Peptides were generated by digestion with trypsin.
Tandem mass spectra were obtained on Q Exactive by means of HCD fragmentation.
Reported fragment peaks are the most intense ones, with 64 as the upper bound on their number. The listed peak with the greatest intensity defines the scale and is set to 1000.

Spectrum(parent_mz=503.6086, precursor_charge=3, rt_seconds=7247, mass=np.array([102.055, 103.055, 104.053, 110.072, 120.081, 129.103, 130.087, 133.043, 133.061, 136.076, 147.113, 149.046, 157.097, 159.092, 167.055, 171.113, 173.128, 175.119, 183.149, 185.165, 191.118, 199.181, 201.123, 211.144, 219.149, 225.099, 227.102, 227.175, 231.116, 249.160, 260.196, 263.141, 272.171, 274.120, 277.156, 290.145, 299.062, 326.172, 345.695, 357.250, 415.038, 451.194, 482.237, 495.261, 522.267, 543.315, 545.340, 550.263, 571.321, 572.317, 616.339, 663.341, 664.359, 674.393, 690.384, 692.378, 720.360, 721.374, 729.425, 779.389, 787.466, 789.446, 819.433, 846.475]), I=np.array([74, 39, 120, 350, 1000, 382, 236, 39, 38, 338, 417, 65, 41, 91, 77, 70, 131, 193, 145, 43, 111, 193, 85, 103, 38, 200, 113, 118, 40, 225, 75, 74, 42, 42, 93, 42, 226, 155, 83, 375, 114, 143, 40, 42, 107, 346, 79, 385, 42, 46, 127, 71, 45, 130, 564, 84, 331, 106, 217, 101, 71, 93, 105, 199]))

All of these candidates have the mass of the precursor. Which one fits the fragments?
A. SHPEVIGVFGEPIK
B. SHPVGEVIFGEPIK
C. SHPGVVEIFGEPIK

Answer: A, SHPEVIGVFGEPIK. Totals of matched b and y ions: 13 for A, 8 for B and 8 for C.

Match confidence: high
Interpreted peaks:
| m/z | ion |
|---|---|
| 120.08 | immonium F |
| 690.38 | y6 |
| 147.11 | y1 |
| 550.26 | b5 |
| 129.10 | y1-H2O |
| 357.25 | y3 |
| 110.07 | immonium H |
| 543.32 | y5 |
| 130.09 | y1-NH3 |
| 225.10 | b2 |
| 846.48 | y8 |
| 326.17 | internal-PEV |
| 183.15 | internal-PI-CO |
| 451.19 | b4 |
| 227.10 | internal-PE |
| 522.27 | a5 |
| 819.43 | b8 |
| 211.14 | internal-PI |
| 789.45 | y7 |
| 345.70 | y6++ |
| 260.20 | y2 |
| 102.06 | immonium E |
| 663.34 | b6 |
| 171.11 | internal-IG |
| 157.10 | internal-GV |